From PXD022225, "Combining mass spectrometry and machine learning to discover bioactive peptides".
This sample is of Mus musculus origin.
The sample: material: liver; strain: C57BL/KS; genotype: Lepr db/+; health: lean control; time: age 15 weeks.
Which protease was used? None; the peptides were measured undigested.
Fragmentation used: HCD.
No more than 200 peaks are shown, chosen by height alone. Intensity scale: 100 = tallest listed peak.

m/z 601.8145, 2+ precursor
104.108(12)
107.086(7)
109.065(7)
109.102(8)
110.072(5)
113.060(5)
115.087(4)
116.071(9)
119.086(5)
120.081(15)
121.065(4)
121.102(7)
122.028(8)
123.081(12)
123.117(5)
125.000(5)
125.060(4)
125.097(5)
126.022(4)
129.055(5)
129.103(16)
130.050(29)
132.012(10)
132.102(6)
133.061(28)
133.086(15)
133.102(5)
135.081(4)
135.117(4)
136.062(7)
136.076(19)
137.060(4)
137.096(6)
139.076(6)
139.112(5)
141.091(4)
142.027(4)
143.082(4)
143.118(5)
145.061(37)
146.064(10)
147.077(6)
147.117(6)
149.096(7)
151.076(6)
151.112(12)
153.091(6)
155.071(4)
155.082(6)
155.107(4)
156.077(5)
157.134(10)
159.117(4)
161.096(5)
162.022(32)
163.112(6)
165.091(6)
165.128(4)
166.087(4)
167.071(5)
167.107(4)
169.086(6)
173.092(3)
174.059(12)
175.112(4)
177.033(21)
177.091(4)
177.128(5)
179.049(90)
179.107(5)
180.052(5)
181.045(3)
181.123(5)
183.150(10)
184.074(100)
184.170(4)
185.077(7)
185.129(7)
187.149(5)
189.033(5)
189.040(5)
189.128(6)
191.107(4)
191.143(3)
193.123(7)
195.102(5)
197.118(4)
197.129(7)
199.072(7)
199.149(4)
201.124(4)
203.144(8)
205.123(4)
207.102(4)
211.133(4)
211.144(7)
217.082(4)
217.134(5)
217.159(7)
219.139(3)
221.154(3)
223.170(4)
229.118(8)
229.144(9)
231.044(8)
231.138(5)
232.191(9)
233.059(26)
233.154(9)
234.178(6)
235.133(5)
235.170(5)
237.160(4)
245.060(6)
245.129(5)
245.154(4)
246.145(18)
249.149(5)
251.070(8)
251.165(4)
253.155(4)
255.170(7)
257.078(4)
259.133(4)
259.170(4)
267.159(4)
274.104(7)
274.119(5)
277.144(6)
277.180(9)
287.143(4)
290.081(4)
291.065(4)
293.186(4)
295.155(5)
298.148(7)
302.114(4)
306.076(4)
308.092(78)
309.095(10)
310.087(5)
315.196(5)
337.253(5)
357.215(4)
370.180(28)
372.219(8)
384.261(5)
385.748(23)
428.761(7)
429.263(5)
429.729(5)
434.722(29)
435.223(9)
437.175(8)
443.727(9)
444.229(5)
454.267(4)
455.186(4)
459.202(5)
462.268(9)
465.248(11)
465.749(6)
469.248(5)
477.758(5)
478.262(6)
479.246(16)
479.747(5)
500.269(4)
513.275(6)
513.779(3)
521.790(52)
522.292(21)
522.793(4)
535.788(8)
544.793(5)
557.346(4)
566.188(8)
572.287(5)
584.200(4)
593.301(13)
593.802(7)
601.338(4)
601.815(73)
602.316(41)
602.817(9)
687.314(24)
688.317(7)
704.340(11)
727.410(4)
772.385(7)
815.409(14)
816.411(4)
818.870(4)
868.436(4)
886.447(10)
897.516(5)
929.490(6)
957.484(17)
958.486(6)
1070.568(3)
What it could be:
  [+42.0106]-MERLDKAALN 99%
Modified residues: acetylation on the N-terminus
Chemical formula: C50H87N15O17S
Theoretical neutral mass: 1201.6125 Da
Error: +1.6 ppm
From protein: Vacuolar ATPase assembly integral membrane protein Vma21 (Vma21, Q78T54)
Organism: Mus musculus
Precursor neutral mass: 1201.614 Da
Residues the ladder does not order: E2-R3
Peak assignments:
* 133.06 = y1
* 174.06 = b1
* 229.12 = y2-NH3
* 246.15 = y2
* 434.72 = b7-H2O++
* 435.22 = b7-H2O++ M+1
* 443.73 = b7++
* 444.23 = b7++ M+1
* 459.20 = b3
* 479.25 = b8++
* 479.75 = b8++ M+1
* 535.79 = b9++
* 572.29 = b4
* 593.30 = prec-NH3++
* 593.80 = prec-NH3++ M+1
* 601.82 = prec++
* 602.32 = prec++ M+1
* 602.82 = prec++ M+2
* 687.31 = b5
* 688.32 = b5 M+1
* 815.41 = b6
* 816.41 = b6 M+1
* 868.44 = b7-H2O
* 886.45 = b7
* 929.49 = a8
* 957.48 = b8
* 958.49 = b8 M+1
* 1070.57 = b9